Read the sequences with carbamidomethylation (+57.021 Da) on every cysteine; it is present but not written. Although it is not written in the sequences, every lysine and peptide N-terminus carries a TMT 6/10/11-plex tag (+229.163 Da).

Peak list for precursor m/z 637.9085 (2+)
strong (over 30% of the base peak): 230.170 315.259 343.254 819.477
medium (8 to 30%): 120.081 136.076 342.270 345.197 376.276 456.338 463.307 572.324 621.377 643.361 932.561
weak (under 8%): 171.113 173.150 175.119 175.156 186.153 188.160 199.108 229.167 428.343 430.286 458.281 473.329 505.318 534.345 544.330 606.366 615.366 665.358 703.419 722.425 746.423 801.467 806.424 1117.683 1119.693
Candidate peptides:
1) IIPTSASK [99%]
Theoretical neutral mass: 1273.8011 Da; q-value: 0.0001; Protein's organism: Mus musculus; Neutral mass: 1273.802 Da
Annotated peaks: 171.113 int. PT-CO, 199.108 int. PT, 230.170 intact tag, 315.259 a1, 343.254 b1, 376.276 y1, 428.343 a2, 456.338 b2, 463.307 y2, 534.345 y3, 621.377 y4, 722.425 y5, 801.467 y6-H2O, 819.477 y6, 932.561 y7

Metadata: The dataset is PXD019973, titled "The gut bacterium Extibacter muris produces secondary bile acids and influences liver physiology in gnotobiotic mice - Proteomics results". This sample is of Mus musculus origin. Liver lysed in urea/CHAPS buffer, desalted, TMT-10-plex labelled; nano-UPLC (C18, 150 min gradient) on Q Exactive HF; search against mouse UniProt in ProteomeDiscoverer 2.2. The sample: material: liver. Proteins were proteolysed with trypsin. The peptides were measured on Q Exactive HF.